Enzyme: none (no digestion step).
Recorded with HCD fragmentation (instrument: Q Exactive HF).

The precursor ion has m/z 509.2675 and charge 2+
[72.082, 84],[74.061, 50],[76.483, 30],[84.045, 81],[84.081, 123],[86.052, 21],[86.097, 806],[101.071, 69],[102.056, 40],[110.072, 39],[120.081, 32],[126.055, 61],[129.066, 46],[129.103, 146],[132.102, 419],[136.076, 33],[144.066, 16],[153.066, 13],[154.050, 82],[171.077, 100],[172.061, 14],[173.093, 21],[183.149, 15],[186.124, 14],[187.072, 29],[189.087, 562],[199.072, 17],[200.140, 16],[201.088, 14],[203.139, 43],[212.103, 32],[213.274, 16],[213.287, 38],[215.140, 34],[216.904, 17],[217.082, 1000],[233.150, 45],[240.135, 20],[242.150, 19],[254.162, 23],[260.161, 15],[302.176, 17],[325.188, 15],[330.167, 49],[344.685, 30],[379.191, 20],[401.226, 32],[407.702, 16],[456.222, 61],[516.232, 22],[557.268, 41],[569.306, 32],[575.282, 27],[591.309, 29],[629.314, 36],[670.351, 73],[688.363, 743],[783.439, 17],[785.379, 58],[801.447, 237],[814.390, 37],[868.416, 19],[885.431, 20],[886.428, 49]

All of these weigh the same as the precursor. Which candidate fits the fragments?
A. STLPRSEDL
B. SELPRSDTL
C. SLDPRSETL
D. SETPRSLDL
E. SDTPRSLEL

Chosen: B (SELPRSDTL). Match counts for b and y ions: 4 for A, 12 for B, 5 for C, 6 for D and 4 for E.

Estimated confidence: near certain, 99%
Assignments:
b2	217.082
imm(L/I)	86.097
y6	688.363
a2	189.087
y1	132.102
y7	801.447
imm(E-H2O)	84.045
b6	670.351
int(PRSD)	456.222
b7	785.379
imm(T)	74.061
b8	886.428
b3	330.167
y2	233.150
int(PRSDT)	557.268
imm(E)	102.056
y2-H2O	215.140
y7²⁺	401.226
y6²⁺	344.685
y5	591.309
int(PR)	254.162
b8-H2O	868.416
b2-H2O	199.072
y7-H2O	783.439